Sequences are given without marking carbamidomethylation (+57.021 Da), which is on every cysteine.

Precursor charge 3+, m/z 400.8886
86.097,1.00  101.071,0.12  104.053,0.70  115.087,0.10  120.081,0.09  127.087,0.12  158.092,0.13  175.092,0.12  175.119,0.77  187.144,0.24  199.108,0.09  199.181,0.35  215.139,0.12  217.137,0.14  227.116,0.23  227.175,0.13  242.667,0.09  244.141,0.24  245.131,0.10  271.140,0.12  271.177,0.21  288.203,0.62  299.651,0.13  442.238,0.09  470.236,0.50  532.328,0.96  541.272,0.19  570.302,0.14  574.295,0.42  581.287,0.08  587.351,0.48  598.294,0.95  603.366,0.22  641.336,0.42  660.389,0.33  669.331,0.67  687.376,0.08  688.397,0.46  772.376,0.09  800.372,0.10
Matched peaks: immonium L/I (86.097), immonium M (104.053), y1-NH3 (158.092), y1 (175.119), int(LL-CO) (199.181), int(ML-CO) (217.137), b2-NH3 (227.116), int(LL) (227.175), b2 (244.141), int(ML) (245.131), b5++ (271.140), y2-NH3 (271.177), y2 (288.203), b6++ (299.651), a4 (442.238), b4 (470.236), y4 (532.328), b5 (541.272), a6 (570.302), b6 (598.294), y5 (603.366), a7 (641.336), y6 (660.389), b7 (669.331), a8 (772.376), b8 (800.372)
Best match: SRPEAGAMLLR
Estimated probability: 99%
PTMs: none | Monoisotopic mass: 1199.6445 Da | Matched intensity: 78% | Bond coverage: 8 of 10 | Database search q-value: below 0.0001 | Protein match: CRP-like cAMP-activated global transcriptional regulator (FRAAL6556, Q0RBK5) | Protein's organism: Frankia alni | Neutral mass: 1199.644 Da | Residues the ladder does not order: S1-R2, P3-E4

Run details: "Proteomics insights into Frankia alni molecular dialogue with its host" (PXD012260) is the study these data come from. The sample analysed here came from Frankia alni ACN14a. Conditions of this sample: strain: ACN14a. Protein cleavage by trypsin. MS/MS acquired on Q Exactive.